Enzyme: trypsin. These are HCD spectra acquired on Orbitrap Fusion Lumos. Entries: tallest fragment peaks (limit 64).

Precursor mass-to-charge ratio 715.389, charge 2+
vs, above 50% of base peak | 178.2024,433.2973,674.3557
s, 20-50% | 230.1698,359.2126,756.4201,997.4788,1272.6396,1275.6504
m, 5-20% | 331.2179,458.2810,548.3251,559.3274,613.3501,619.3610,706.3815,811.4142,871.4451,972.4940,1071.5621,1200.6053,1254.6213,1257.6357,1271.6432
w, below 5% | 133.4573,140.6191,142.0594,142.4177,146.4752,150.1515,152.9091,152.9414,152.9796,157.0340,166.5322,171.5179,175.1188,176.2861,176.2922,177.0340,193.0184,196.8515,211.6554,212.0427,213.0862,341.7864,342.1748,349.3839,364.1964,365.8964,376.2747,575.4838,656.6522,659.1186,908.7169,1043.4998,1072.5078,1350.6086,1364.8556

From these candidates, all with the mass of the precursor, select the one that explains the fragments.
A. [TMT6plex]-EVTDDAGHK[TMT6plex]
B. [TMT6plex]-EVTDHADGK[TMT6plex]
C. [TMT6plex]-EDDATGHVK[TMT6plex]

B

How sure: very strong
Peak labels: b4 674.3557, y2 433.2973, whole tag 230.1698, y5 756.4201, b7 997.4788, b1 359.2126, y4 619.3610, y7 972.4940, b5 811.4142, b2 458.2810, y8 1071.5621, precursor-H2O²⁺ 706.3815, y3 548.3251, a1 331.2179, y6 871.4451, b3 559.3274, y1 376.2747